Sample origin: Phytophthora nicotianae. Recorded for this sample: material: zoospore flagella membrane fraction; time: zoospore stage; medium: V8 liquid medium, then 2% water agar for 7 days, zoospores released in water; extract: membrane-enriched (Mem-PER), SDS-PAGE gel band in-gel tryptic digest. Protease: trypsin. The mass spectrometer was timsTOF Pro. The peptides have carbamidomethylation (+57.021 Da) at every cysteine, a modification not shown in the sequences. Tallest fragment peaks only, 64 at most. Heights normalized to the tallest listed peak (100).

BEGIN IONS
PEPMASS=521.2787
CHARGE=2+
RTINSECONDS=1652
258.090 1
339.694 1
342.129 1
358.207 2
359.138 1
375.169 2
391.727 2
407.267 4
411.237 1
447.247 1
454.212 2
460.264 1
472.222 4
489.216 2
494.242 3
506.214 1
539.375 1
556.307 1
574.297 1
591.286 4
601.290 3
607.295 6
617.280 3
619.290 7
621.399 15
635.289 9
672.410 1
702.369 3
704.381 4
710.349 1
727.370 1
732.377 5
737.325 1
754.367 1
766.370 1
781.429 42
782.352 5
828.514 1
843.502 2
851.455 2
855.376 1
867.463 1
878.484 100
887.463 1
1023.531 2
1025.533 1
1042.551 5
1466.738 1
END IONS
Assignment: YPCTIFLK (confidence 0.99)
Modifications: only the fixed ones
Molecular formula: C50H76N10O12S
Monoisotopic mass: 1040.5365 Da
Mass error: +6.1 ppm
Explained intensity: 78%
Backbone bonds with an ion: 5 of 7
Neutral mass: 1040.543 Da
Stretches of unproven order: T4-I5, L7-K8
Peaks accounted for: 407.267 = y3+, 621.399 = y5+, 781.429 = y6+, 878.484 = y7+, 635.289 = b5+, 782.352 = b6+, 617.280 = b5-H2O+, 607.295 = a5+, 754.367 = a6+, 258.090 = internal-PC, 359.138 = internal-PCT, 375.169 = internal-CTI, 472.222 = internal-PCTI, 619.290 = internal-PCTIF, 732.377 = internal-PCTIFL